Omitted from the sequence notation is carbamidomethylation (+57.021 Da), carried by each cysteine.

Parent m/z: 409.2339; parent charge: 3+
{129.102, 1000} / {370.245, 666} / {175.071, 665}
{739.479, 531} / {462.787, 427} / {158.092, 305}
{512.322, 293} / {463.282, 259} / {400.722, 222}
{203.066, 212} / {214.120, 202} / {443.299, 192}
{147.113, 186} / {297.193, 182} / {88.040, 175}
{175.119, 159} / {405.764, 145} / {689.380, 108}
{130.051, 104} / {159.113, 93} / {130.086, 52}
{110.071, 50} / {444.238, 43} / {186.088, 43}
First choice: DSVNAPAKPAKK [99%]
PTMs: none | Elemental formula: C53H92N16O17 | Monoisotopic mass: 1224.6826 Da | Precursor error: -2.3 ppm | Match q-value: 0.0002 | From protein: DNA-binding protein HU-alpha (hupA, Q88C70) | Residues whose order the peaks leave open: D1-S2, P6-K8, P9-K11
Identified fragments:
* 147.113 = y1
* 443.299 = y4
* 739.479 = y7
* 370.245 = y7(2+)
* 405.764 = y8(2+)
* 462.787 = y9(2+)
* 512.322 = y10(2+)
* 203.066 = b2
* 129.102 = y1-H2O
* 130.086 = y1-NH3
* 88.040 = a1
* 175.071 = a2
* 158.092 = internal NA-CO
* 186.088 = internal NA
* 214.120 = internal VN
* 297.193 = internal PAK

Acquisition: Sample: Pseudomonas putida KT2440. Protease used: trypsin. Acquired on LTQ Orbitrap XL.